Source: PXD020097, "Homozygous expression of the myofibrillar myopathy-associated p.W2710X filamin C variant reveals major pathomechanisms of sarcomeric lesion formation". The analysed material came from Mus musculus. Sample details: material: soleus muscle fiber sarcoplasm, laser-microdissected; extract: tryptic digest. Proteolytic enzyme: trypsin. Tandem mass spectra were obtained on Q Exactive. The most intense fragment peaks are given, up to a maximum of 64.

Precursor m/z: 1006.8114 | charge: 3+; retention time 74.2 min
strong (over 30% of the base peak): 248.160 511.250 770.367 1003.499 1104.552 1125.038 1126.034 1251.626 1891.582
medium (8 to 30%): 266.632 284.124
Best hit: GDELQNIPGEQVTEEQFTDEQGNIVTK (low)
Ions assigned: y(2) at 248.160 | internal PGE at 284.124 | internal PGEQV at 511.250 | b(7) at 770.367 | y(9) at 1003.499 | y(10) at 1104.552 | y(20)^2 at 1125.038 | y(11) at 1251.626